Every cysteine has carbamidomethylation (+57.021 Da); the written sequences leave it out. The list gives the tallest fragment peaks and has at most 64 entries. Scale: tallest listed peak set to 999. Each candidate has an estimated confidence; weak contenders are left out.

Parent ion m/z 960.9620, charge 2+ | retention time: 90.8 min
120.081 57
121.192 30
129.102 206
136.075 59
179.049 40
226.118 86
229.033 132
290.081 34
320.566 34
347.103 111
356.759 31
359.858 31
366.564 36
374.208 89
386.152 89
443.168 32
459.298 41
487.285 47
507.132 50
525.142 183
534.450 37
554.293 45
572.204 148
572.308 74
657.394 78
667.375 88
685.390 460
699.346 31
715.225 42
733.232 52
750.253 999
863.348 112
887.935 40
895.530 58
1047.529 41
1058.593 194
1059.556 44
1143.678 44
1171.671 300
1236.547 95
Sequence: KAGDTVIPLYIPQCGEC
How sure: 0.90
Mods: only the fixed ones | Chemical formula: C83H133N21O27S2 | Error: -1.4 ppm | Cleavages seen: 7 of 16 | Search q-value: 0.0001 | Species: Homo sapiens
Annotated peaks: y1 +C 179.049 | y4 +CGE 525.142 | y6 +PQ 750.253 | y7 +I 863.348 | y10 +PLY 1236.547 | b6 572.308 | b7 +I 685.390 | b9 +PL 895.530 | b10 +Y 1058.593 | b11 +I 1171.671 | y2-H2O 290.081 | y3-H2O 347.103 | y4-H2O 507.132 | y6-NH3 733.232 | b6-H2O 554.293 | b7-H2O 667.375 | a7 657.394 | a11 1143.678 | int PQ 226.118 | int PLY 374.208 | int PQC 386.152 | Imm-Y 136.075

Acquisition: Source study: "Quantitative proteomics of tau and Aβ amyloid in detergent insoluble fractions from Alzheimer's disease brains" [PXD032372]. The analysed material came from Homo sapiens. Experimental condition: material: frontal cortex; clinical group: Alzheimer's disease. The protease used was Lys-N. Instrument: Orbitrap Eclipse, HCD.